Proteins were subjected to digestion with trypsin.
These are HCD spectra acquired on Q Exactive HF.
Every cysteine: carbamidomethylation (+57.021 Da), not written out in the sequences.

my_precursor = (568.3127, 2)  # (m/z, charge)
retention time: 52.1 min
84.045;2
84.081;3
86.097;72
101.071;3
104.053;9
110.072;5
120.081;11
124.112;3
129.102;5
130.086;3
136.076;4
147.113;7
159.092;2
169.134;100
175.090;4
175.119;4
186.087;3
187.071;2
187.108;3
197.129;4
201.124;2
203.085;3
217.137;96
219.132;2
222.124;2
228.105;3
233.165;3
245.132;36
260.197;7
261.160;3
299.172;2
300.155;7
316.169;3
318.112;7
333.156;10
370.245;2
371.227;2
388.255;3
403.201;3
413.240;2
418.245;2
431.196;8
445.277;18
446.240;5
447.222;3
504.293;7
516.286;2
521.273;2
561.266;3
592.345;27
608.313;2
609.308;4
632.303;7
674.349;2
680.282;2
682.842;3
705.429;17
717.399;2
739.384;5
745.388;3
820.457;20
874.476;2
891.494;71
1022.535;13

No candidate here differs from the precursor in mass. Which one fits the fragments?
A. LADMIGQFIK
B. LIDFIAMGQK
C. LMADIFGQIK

Option C.

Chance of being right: 0.99
Labelled peaks: y1 = 147.11, y2 = 260.20, y3 = 388.26, y4 = 445.28, y5 = 592.35, y6 = 705.43, y7 = 820.46, y8 = 891.49, y9 = 1022.54, b2 = 245.13, b3 = 316.17, b4 = 431.20, y1-H2O = 129.10, y1-NH3 = 130.09, y3-H2O = 370.25, y3-NH3 = 371.23, a2 = 217.14, a4 = 403.20, internal MA-CO = 175.09, internal GQ = 186.09, internal AD = 187.07, internal MA = 203.09, internal IF-CO = 233.17, internal IF = 261.16, internal GQI = 299.17, internal ADI = 300.16, internal MAD = 318.11, internal FGQ = 333.16, internal IFGQ = 446.24, internal ADIF = 447.22, imm Q-NH3 = 84.05, imm K-NH3 = 84.08, imm L/I = 86.10, imm Q = 101.07, imm M = 104.05, imm F = 120.08